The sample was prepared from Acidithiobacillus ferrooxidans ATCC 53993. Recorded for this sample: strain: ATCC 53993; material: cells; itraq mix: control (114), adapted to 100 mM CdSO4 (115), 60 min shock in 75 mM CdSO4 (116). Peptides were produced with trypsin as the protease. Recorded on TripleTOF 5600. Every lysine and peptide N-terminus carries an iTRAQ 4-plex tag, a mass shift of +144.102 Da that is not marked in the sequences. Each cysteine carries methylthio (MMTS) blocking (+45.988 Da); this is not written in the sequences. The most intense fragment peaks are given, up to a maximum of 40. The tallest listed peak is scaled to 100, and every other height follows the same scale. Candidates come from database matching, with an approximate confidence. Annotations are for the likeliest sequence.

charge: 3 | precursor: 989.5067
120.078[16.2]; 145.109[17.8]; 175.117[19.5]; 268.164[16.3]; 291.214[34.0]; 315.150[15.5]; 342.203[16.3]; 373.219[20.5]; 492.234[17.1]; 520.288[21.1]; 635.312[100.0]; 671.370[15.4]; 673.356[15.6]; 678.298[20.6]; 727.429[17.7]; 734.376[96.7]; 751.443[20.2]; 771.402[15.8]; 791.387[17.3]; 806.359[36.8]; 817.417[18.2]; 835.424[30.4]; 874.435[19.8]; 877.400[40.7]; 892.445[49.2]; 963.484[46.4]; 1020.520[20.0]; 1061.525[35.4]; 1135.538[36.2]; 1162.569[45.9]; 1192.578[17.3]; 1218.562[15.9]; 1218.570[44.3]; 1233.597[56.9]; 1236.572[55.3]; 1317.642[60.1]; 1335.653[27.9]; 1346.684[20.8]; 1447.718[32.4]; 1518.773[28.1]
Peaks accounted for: 175.12 -> y1, 678.30 -> y5, 806.36 -> y7, 877.40 -> y8, 1061.53 -> y10, 1162.57 -> y11, 1233.60 -> y12, 1346.68 -> y13, 1447.72 -> y14, 1518.77 -> y15, 373.22 -> b2, 520.29 -> b3, 635.31 -> b4, 734.38 -> b5, 835.42 -> b6, 892.45 -> b7, 963.48 -> b8, 1020.52 -> b9, 1135.54 -> b10, 1236.57 -> b11, 1335.65 -> b12, 817.42 -> b6-H2O, 874.44 -> b7-H2O, 1218.57 -> b11-H2O, 1317.64 -> b12-H2O, 120.08 -> imm(F), 145.11 -> cleaved tag
Plausible peptides:
1. EVFDVTGAGDTVIATLATALAAGWAMDR (99%)
Modifications: only the fixed ones; Elemental formula: C128[13C]3H208N33[15N]O42S; Precursor mass error: +0.2 ppm; Cleavages seen: 21 of 27; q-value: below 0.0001